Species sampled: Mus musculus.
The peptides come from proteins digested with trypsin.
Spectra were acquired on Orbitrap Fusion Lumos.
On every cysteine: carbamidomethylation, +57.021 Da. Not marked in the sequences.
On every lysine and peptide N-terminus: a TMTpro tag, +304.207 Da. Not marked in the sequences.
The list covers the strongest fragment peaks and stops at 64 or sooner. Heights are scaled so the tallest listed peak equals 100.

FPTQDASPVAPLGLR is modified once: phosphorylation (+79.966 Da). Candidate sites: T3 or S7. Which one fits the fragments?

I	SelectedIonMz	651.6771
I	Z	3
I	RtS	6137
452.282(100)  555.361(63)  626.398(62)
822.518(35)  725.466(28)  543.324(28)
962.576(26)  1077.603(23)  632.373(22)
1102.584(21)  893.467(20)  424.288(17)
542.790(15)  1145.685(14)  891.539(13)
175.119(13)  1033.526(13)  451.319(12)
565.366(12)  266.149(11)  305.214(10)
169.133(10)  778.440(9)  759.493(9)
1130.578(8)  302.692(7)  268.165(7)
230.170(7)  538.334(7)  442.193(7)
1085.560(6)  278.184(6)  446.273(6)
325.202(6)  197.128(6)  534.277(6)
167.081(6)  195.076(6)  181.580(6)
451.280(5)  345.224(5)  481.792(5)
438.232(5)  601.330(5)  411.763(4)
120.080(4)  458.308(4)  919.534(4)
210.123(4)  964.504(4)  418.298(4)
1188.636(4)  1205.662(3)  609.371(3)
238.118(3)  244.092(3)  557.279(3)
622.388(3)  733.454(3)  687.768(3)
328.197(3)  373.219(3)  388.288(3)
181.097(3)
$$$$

Looking at b4+ at 778.440, b5+ at 893.467 and b6+ at 964.504, the match is with S7, not with T3. The site is S7, and the peptide is written FPTQDAS(+79.97)PVAPLGLR.

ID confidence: very high, 99%
Fragment annotation: 452.28 b1+, 555.36 y5+, 626.40 y6+, 822.52 y8+, 725.47 y7+, 962.58 y10-H3PO4+, 1077.60 y11-H3PO4+, 632.37 b3-H2O+, 893.47 b5+, 424.29 a1+, 891.54 y9-H3PO4+, 175.12 y1+, 1033.53 b7-H3PO4+, 305.21 intact tag, 169.13 internal PV-CO, 778.44 b4+, 1130.58 b8-H3PO4+, 268.17 internal PVA, 538.33 y5-NH3+, 442.19 internal PTQD, 278.18 y5++, 446.27 y9-H3PO4++, 197.13 internal PV, 345.22 y3+, 481.79 y10-H3PO4++, 411.76 y8++, 120.08 immonium F, 458.31 y4+, 964.50 b6+, 1205.66 y12-H3PO4+, 609.37 y6-NH3+, 244.09 internal QD, 622.39 a3+, 328.20 y3-NH3+